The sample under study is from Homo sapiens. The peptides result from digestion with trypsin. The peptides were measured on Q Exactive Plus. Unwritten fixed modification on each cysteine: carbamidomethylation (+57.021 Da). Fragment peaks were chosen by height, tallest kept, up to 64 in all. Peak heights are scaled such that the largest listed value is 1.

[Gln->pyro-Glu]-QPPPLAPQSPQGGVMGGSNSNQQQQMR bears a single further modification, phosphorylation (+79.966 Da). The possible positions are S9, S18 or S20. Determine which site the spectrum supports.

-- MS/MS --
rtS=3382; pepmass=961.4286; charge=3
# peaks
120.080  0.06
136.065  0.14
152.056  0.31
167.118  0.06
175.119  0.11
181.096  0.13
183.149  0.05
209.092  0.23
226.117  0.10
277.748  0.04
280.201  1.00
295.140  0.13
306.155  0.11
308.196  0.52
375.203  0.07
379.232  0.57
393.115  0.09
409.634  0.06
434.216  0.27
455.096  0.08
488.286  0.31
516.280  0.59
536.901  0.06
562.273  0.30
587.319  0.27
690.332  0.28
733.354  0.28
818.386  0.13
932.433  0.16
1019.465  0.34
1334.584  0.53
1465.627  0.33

The site that agrees with y12 at 1334.584 and y13 at 1465.627 is S9 and not S18. It is S9, and not S20, that fits y8 at 1019.465, y12 at 1334.584 and y13 at 1465.627. The position is S9, as in [Gln->pyro-Glu]-QPPPLAPQS[Phospho]PQGGVMGGSNSNQQQQMR.

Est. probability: 0.99
Explained peaks:
mz,ion
516.28,b5
379.23,internal PPLA
1334.58,y12
308.20,internal PPL
1019.47,y8
1465.63,y13
488.29,a5
562.27,y4
690.33,y5
587.32,b6
434.22,y3
209.09,b2
932.43,y7
181.10,a2
818.39,y6
306.16,y2
175.12,y1
226.12,internal PQ
393.12,internal PQS[Phospho]